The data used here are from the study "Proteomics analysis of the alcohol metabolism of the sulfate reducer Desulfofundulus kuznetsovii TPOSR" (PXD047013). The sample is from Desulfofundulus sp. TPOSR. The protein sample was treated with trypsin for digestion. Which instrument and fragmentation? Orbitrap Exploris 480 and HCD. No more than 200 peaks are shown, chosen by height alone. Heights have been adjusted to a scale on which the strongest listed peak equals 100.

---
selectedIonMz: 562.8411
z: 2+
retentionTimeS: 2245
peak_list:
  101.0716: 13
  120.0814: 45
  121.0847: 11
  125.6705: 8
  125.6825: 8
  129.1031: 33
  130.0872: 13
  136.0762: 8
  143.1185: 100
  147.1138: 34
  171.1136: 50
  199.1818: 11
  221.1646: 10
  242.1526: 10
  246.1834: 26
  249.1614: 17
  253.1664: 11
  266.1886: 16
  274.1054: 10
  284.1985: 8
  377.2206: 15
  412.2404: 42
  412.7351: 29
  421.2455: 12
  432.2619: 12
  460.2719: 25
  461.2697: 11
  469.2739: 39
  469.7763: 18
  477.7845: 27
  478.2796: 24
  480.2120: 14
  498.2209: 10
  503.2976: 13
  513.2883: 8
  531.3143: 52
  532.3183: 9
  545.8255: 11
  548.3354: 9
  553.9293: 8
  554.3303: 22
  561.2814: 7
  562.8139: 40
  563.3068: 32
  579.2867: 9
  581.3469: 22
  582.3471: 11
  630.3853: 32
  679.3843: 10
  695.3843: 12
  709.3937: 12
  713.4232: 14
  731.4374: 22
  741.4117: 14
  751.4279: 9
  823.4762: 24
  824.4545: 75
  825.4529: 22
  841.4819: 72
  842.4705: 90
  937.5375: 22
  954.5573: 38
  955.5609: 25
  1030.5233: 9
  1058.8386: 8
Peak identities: 147.11 (y(1)) | 246.18 (y(2)) | 531.31 (y(5)) | 630.39 (y(6)) | 713.42 (y(7)) | 841.48 (y(8)) | 421.25 (y(8)(2+)) | 954.56 (y(9)) | 477.78 (y(9)(2+)) | 171.11 (b(2)) | 284.20 (b(3)) | 129.10 (y(1)-H2O) | 130.09 (y(1)-NH3) | 823.48 (y(8)-H2O) | 824.45 (y(8)-NH3) | 412.24 (y(8)-H2O(2+)) | 412.74 (y(8)-NH3(2+)) | 937.54 (y(9)-NH3) | 469.27 (y(9)-NH3(2+)) | 266.19 (b(3)-H2O) | 143.12 (a(2)) | 554.33 (prec-NH3(2+)) | 242.15 (internal LQ) | 101.07 (Imm-Q) | 469.78 (y(9)-NH3(2+) M+1) | 532.32 (y(5) M+1) | 825.45 (y(8)-NH3 M+1) | 955.56 (y(9) M+1)
First choice: GLLQT[Dehydrated]VADVVK
How sure: fairly high, 85%
Chemical formula: C51H89N13O15
Calculated monoisotopic mass: 1123.6601 Da
Share of listed intensity explained: 59%
Cleavages seen: 7 of 10